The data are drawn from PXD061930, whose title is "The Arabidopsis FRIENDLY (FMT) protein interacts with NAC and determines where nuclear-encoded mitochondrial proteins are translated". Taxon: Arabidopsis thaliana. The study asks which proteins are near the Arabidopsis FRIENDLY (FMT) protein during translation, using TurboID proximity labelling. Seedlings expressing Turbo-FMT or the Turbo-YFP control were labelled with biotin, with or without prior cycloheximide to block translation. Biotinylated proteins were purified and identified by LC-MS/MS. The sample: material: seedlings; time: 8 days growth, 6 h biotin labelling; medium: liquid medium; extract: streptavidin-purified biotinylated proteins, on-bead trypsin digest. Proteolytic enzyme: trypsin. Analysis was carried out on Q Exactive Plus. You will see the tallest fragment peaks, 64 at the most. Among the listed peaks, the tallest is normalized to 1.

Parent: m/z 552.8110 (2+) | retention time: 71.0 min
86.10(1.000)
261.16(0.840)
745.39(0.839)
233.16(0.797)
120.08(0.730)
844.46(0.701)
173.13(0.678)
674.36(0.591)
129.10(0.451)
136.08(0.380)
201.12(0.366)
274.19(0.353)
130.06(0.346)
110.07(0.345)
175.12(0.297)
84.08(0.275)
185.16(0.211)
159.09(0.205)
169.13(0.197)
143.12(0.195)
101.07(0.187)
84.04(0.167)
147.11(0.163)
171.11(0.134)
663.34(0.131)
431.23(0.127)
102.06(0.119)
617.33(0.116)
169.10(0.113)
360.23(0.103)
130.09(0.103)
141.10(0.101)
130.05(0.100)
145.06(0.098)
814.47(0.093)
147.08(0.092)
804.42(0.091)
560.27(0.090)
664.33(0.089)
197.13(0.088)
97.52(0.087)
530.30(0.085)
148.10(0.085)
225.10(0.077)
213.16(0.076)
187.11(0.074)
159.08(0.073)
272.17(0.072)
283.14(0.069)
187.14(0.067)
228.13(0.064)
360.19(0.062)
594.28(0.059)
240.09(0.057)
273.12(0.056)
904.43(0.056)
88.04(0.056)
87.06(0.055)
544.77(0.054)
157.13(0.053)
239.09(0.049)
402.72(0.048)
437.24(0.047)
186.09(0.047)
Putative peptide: FLVAGSVAANR, probability 0.99
PTMs: none
Intensity explained: 54%
Cleavages seen: 7 of 10
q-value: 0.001
Neutral mass: 1103.607 Da
Order taken from the database: F1-L2, A8-N10
Interpreted peaks: 86.10 [immonium L/I], 87.06 [immonium N], 120.08 [immonium F], 143.12 [VA-CO internal], 145.06 [GS internal], 169.10 [SV-H2O internal], 171.11 [VA internal], 175.12 [y1], 185.16 [LV-CO internal], 186.09 [AN internal], 187.11 [SV internal], 213.16 [LV internal], 228.13 [VAG internal], 233.16 [a2], 261.16 [b2], 360.23 [b3], 431.23 [y4], 530.30 [y5], 617.33 [y6], 674.36 [y7], 745.39 [y8], 844.46 [y9]